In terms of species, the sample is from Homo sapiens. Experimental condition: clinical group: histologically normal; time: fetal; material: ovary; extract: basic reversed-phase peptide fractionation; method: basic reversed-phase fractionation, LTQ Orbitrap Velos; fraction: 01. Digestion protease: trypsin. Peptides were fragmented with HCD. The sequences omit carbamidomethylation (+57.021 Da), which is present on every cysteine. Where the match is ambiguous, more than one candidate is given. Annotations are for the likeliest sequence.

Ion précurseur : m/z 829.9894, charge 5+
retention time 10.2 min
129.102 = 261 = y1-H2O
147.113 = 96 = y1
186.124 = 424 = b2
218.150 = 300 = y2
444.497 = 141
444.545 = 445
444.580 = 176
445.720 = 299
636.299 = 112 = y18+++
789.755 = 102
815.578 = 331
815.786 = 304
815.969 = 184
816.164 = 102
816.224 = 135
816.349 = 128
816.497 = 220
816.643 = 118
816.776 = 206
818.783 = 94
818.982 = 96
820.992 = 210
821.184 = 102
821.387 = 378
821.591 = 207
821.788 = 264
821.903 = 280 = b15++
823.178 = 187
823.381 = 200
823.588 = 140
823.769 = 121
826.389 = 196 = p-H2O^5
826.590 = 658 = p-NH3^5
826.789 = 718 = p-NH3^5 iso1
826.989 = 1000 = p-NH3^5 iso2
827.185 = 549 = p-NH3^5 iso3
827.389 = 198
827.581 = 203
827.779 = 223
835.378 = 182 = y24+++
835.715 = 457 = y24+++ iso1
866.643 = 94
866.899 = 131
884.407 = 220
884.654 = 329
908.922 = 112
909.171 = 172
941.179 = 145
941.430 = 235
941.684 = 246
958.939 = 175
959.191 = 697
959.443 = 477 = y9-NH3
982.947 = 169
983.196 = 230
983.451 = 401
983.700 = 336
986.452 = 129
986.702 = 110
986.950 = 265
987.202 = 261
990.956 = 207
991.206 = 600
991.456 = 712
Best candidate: GKQAEVAN(+0.98)QETKEDLPAENGETKTEESPASDEAGEKEAK
Est. probability: 0.20
Alternatives: GKQAEVANQ(+0.98)ETKEDLPAENGETKTEESPASDEAGEKEAK, probability 0.15; GKQ(+0.98)AEVANQETKEDLPAENGETKTEESPASDEAGEKEAK, probability 0.15; GKQAEVANQETKEDLPAEN(+0.98)GETKTEESPASDEAGEKEAK, probability 0.10; other, probability 0.40
The peaks do not settle the modification site.